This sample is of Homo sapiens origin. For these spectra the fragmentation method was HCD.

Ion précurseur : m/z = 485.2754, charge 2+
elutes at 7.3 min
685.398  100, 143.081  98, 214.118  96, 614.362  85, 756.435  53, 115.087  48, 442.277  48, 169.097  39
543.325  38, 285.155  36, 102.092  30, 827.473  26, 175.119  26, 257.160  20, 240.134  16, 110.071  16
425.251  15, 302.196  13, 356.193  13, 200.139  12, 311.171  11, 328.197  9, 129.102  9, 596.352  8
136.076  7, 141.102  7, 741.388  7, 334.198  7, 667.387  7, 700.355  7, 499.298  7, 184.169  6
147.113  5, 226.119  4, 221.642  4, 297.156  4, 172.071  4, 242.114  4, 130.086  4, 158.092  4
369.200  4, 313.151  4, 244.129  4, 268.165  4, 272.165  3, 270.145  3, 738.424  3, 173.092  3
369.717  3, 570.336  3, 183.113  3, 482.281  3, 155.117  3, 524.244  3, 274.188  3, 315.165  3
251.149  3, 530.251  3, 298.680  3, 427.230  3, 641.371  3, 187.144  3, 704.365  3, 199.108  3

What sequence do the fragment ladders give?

The neutral mass is 968.536 Da for the 2+ precursor at m/z 485.2754.

y ions, from the C-terminus, starting at water plus a proton (19.018):
y1 175.119: +156.101 = R
y2 274.188: +99.069 = V
y4 442.277: +168.089 = a gap, perhaps A + P
y5 543.325: +101.048 = T
y6 614.362: +71.037 = A
y7 685.398: +71.036 = A
y8 756.435: +71.037 = A
y9 827.473: +71.038 = A
Delta mass, final y ion to intact peptide (MH+): 142.07 = a mass that would fit A + A

Here is the b series, read from the N-terminus and starting from a proton (1.007):
b2 143.081: +142.074 = a mass that would fit A + A
b3 214.118: +71.037 = A
b4 285.155: +71.037 = A
b5 356.193: +71.038 = A
b6 427.230: +71.037 = A

These steps get as far as {142.074}AAAAT{168.089}VR, leaving the gaps open.

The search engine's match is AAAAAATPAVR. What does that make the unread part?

AA accounts for the 142.074 gap (calc. 142.074).
PA accounts for the 168.089 gap (calc. 168.090).
Its calculated mass is 968.540 Da, and the precursor gives 968.536.

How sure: 0.99
Fragment ions: 685.398 [y7] | 143.081 [b2] | 214.118 [b3] | 614.362 [y6] | 756.435 [y8] | 115.087 [a2] | 442.277 [y4] | 169.097 [int(PA)] | 543.325 [y5] | 285.155 [b4] | 827.473 [y9] | 175.119 [y1] | 257.160 [y2-NH3] | 425.251 [y4-NH3] | 356.193 [b5] | 328.197 [y3-NH3] | 596.352 [y6-H2O] | 141.102 [int(PA-CO)] | 334.198 [y7-H2O++] | 667.387 [y7-H2O] | 226.119 [int(AAT-H2O)] | 158.092 [y1-NH3] | 244.129 [int(AAT)] | 268.165 [int(PAV)] | 272.165 [y5++] | 270.145 [int(ATP)] | 738.424 [y8-H2O] | 173.092 [int(AT)] | 369.717 [y8-H2O++] | 274.188 [y2] | 315.165 [int(AAAT)] | 298.680 [y6-H2O++] | 427.230 [b6] | 199.108 [int(TP)]